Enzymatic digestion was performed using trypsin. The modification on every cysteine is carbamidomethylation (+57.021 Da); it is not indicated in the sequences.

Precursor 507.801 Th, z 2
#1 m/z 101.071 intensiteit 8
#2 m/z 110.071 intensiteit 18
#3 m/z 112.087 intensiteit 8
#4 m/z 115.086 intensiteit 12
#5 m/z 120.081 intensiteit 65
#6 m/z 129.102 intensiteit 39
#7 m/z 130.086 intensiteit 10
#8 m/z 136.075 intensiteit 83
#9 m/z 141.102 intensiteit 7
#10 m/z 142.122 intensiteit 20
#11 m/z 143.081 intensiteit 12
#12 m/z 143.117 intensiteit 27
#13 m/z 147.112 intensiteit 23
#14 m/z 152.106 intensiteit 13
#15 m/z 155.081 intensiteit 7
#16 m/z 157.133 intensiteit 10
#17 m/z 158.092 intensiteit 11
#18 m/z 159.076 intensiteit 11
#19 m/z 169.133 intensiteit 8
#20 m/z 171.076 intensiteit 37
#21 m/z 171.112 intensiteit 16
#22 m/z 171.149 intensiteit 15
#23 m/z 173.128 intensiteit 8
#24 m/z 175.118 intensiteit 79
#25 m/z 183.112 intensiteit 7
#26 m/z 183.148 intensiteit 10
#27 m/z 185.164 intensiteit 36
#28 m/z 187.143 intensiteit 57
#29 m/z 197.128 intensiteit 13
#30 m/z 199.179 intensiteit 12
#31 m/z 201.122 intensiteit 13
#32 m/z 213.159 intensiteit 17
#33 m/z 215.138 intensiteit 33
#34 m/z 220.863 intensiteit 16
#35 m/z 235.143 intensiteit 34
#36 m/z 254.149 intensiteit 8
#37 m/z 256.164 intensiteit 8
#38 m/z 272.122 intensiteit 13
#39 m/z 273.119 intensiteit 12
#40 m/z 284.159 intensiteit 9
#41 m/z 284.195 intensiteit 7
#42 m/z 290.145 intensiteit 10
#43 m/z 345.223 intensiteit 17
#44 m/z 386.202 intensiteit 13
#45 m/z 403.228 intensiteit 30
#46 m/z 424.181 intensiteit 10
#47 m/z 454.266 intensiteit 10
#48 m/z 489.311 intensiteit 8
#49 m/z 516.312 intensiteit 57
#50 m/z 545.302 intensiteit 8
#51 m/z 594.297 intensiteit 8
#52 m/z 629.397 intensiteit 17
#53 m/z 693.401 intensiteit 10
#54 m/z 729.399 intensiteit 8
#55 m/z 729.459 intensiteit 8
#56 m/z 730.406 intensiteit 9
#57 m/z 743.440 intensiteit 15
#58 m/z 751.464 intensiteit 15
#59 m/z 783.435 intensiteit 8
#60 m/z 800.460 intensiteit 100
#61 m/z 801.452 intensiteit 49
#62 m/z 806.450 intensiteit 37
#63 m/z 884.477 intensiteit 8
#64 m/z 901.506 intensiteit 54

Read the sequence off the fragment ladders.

The neutral mass calculated from the precursor m/z 507.801 and charge 2+ is 1013.587 Da.

y ions, from the C-terminus, starting at water plus a proton (19.018):
y1 175.118: +156.100 = R
y2 290.145: +115.027 = D
y3 403.228: +113.083 = L/I
y4 516.312: +113.084 = L/I
y5 629.397: +113.085 = L/I
y6 743.440: +114.043 = N
y7 800.460: +57.020 = G
y8 901.506: +101.046 = T
From the last y ion up to MH+: 113.09 = L/I

b-ion ladder, read starting at the N-terminus, from a single proton (1.007):
b2 215.138: +214.131 = possibly L/I + T
b4 386.202: +171.064 = possibly G + N

So the match is LTGNILLDR, and its mass works out to 1013.587 Da. The mass differences alone cannot distinguish L from I.

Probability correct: 0.99
Annotation: y_1 at 175.12, y_2 at 290.15, y_3 at 403.23, y_4 at 516.31, y_5 at 629.40, y_6 at 743.44, y_7 at 800.46, y_8 at 901.51, b_2 at 215.14, b_4 at 386.20, y_1-NH3 at 158.09, y_2-NH3 at 273.12, y_7-NH3 at 783.44, y_8-NH3 at 884.48, b_2-H2O at 197.13, b_3-H2O at 254.15, a_2 at 187.14, immonium R-NH3 at 112.09